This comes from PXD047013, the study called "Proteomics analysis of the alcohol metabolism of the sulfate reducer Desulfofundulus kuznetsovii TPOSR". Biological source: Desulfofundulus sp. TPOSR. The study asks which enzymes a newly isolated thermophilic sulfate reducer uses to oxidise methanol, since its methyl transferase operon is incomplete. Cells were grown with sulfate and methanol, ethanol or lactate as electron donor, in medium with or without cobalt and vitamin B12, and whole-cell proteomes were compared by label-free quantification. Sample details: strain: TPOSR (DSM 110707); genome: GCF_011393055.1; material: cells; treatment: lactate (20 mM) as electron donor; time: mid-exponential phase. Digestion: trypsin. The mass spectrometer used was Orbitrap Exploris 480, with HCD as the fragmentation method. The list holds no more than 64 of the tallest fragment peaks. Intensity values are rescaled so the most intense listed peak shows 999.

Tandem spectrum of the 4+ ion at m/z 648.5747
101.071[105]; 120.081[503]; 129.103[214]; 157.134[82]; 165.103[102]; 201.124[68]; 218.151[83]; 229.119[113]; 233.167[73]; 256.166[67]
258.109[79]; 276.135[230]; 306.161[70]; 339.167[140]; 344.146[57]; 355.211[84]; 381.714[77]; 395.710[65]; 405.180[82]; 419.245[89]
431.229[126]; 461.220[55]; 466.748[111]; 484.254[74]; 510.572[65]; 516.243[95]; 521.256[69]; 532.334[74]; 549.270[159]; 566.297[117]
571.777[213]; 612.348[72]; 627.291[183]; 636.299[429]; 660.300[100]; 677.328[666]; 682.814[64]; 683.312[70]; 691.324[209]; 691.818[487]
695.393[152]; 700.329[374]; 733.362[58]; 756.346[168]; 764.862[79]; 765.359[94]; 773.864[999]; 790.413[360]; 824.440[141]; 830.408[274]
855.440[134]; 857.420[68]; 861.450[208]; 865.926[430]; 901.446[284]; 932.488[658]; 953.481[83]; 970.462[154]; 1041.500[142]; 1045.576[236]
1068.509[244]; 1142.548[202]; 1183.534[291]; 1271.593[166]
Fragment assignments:
- 101.07: immonium Q
- 120.08: immonium F
- 129.10: y_1-H2O
- 201.12: y_2-NH3
- 218.15: y_2
- 256.17: int. IAA
- 258.11: int. EQ
- 276.14: int. FQ
- 339.17: b_6²⁺
- 355.21: y_3
- 395.71: b_7²⁺
- 405.18: int. FQE
- 431.23: b_8²⁺
- 466.75: b_9²⁺
- 484.25: y_4
- 516.24: y_13³⁺
- 521.26: y_9²⁺
- 549.27: b_5
- 571.78: y_10²⁺
- 612.35: y_5
- 627.29: y_11-H2O²⁺
- 636.30: y_11²⁺
- 660.30: b_6-NH3
- 677.33: b_6
- 691.32: y_12-H2O²⁺
- 691.82: y_12-NH3²⁺
- 700.33: y_12²⁺
- 764.86: y_13-H2O²⁺
- 765.36: y_13-H2O²⁺+i
- 773.86: y_13²⁺
- 790.41: b_7
- 830.41: y_14²⁺
- 855.44: y_7
- 861.45: b_8
- 865.93: y_15²⁺
- 901.45: y_16²⁺
- 932.49: b_9
- 970.46: y_8
- 1041.50: y_9
- 1045.58: b_10
- 1142.55: y_10
- 1271.59: y_11
Candidates:
- KAGYEQIAAIFQETADNEKEHAK (high)
Mods: none; Elemental formula: C113H175N31O39; Mass error: +1.3 ppm; Cleavages seen: 16 of 22; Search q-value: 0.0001; From protein: Rubrerythrin (SAMN02745219_03239, A0A1M6LTK3); Residues: 36-58; Precursor neutral mass: 2590.270 Da; Order taken from the database: K1-E5, N17-E18, A22-K23
Further peaks fit a co-eluting peptide: IDDEEYLIMR, charge 2, m/z 648.81; its peaks: b_2 229.12, y_2 306.16, b_3 344.15, y_3 419.25, y_4 532.33, y_5 695.39, y_6 824.44, y_7 953.48, y_8 1068.51, y_9 1183.53